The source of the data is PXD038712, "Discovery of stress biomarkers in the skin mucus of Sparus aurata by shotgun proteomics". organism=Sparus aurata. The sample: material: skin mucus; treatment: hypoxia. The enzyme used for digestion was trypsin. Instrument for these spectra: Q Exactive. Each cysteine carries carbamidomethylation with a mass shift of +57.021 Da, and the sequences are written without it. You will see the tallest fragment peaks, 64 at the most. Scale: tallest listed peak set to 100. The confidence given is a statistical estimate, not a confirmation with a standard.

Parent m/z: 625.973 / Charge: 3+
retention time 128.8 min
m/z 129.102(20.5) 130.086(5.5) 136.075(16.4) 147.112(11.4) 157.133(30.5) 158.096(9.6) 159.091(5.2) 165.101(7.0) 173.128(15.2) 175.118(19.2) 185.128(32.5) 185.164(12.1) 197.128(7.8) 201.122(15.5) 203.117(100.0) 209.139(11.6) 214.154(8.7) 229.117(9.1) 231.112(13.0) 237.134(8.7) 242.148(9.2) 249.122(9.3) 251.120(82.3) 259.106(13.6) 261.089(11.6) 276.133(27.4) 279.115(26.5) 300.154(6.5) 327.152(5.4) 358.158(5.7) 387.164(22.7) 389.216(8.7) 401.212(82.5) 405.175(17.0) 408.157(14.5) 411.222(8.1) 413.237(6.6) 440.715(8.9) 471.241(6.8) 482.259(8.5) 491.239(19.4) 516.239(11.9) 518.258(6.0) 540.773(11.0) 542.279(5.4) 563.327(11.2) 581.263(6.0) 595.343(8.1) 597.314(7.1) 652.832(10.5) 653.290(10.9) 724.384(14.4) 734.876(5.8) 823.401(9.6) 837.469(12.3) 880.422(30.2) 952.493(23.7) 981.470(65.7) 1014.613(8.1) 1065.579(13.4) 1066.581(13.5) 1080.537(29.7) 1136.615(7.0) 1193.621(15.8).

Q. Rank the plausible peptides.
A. FMEFQLVTGGLHDPER
Assignment confidence: secure, 99%

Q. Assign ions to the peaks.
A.
ion	m/z
VT-CO internal	173.128
y1+	175.118
VT internal	201.122
QL-CO internal	214.154
QL internal	242.148
a2+	251.120
ME internal	261.089
FQ internal	276.133
b2+	279.115
y5++	327.152
EFQ-H2O internal	387.164
FQL internal	389.216
y3+	401.212
EFQ internal	405.175
b3+	408.157
y8++	440.715
y9++	491.239
y4+	516.239
EFQL internal	518.258
y10++	540.773
y11++	597.314
y12-NH3++	652.832
y13++	734.876
y7+	823.401
y8+	880.422
y9+	981.470
y10+	1080.537
y11+	1193.621
Probable co-eluting peptide: LALDIEIATYK, charge 2, m/z 625.36; its peaks: y1+ 147.112, b2+ 185.128, y3+ 411.222, b4+ 413.237, y4+ 482.259, y5+ 595.343, y6+ 724.384, y7+ 837.469, y8+ 952.493, y9+ 1065.579, y10+ 1136.615